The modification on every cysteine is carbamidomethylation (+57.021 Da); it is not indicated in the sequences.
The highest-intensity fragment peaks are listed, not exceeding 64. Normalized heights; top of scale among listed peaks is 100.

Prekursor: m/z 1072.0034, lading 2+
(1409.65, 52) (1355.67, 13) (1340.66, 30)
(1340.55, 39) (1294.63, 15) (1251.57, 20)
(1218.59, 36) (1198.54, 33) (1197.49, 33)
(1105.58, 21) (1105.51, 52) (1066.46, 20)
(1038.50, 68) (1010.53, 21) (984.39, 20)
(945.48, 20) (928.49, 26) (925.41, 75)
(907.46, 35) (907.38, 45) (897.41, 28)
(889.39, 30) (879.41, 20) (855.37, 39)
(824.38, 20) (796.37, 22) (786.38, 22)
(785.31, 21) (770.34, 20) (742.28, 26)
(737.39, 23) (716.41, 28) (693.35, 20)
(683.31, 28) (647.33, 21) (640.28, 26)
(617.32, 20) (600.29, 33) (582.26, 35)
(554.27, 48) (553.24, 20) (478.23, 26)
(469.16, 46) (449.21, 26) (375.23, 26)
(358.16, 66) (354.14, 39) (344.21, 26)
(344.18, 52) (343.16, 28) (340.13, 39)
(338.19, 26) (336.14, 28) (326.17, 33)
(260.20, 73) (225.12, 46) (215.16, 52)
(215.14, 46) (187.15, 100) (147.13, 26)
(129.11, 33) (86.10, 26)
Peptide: TLELDESHLCAASVQNDIK
Probability: 0.99
Mods: only the fixed ones | Monoisotopic mass: 2142.0263 Da | Mass error: -15.9 ppm | Bond coverage: 12 of 18 | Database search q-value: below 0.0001 | Protein: Urease accessory protein UreF (ureF, Q9ZMZ6) | Order not fixed by the main ion series: T1-L2, L4-D5, E6-S7, Q15-N16, I18-K19
Marked peaks:
a2: 187.15
b2: 215.14
y2: 260.20
b3-18: 326.17
internal NDI: 343.16
b3: 344.18
internal ESH: 354.14
internal ELD: 358.16
y3: 375.23
internal DESH: 469.16
b5-18: 554.27
y5-17: 600.29
y5: 617.32
b6-18: 683.31
y6: 716.41
b7-18: 770.34
y14(2+): 786.38
b8: 925.41
y9-17: 928.49
y9: 945.48
b9: 1038.50
y10: 1105.51
b10: 1198.54
y11: 1218.59
b11-18: 1251.57
b12: 1340.66
y12: 1355.67
b13-18: 1409.65

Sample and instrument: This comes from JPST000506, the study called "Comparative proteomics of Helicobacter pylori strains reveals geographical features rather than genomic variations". Sample conditions: organism: Helicobacter pylori. Enzymatic digestion was performed using trypsin.